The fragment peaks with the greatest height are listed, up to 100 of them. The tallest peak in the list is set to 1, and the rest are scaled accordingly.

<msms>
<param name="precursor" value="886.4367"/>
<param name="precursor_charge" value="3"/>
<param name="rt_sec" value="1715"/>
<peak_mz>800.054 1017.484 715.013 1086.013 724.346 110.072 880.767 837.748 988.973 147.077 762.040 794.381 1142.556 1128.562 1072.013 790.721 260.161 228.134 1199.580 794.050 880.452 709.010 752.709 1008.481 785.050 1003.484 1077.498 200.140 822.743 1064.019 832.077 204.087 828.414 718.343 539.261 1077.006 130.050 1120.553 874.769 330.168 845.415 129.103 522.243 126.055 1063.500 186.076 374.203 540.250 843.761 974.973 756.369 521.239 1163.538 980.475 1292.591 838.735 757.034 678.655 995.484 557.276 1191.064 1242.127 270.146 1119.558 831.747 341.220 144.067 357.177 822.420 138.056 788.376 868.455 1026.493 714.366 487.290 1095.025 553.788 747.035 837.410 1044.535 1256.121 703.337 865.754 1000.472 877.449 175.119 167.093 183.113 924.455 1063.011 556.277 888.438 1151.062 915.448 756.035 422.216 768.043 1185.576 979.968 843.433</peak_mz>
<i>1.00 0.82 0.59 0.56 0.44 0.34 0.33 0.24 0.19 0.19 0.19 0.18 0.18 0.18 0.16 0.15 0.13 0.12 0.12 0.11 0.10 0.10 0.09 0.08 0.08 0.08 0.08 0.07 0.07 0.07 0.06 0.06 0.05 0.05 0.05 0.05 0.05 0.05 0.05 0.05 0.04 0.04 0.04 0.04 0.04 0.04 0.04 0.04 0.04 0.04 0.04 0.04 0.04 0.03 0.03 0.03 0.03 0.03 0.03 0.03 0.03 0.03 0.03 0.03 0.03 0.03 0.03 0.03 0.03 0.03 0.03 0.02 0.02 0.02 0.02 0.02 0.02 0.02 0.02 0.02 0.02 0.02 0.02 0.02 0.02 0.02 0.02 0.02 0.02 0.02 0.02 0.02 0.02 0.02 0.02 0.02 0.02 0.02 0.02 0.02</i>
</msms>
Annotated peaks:
m/z 1017.48: b_17(2+)
m/z 1086.01: b_18(2+)
m/z 110.07: Imm-H
m/z 880.77: parent-17(3+)
m/z 988.97: b_16(2+)
m/z 147.08: y_1
m/z 1142.56: b_19(2+)
m/z 260.16: y_2
m/z 1199.58: b_20(2+)
m/z 1008.48: b_17-18(2+)
m/z 1077.50: b_18-17(2+)
m/z 1077.01: b_18-18(2+)
m/z 130.05: y_1-17
m/z 845.42: b_13(2+)
m/z 374.20: y_3
m/z 1163.54: b_9
m/z 980.48: b_16-18(2+) isotope
m/z 1292.59: b_10
m/z 1191.06: b_20-17(2+)
m/z 341.22: int. LNL
m/z 357.18: y_3-17
m/z 487.29: y_4
m/z 553.79: y_10-18(2+)
m/z 1256.12: b_21(2+)
m/z 924.46: b_15(2+)
m/z 422.22: int. GHLN
m/z 979.97: b_16-18(2+)
Candidate: EENKREFTEEQLRASEGHLNLQ
Conf.: 0.90
PTMs: none; Molecular formula: C111H177N35O41; Calculated monoisotopic mass: 2656.2841 Da; Error: +1.6 ppm; Matched intensity: 38%; Cleavages seen: 10 of 21; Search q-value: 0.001; Order taken from the database: E1-E9, Q11-R13, A14-S15

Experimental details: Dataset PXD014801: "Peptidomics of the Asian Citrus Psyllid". Organism: Diaphorina citri. The peptides were measured without protease digestion. Acquisition instrument: Orbitrap Fusion Lumos.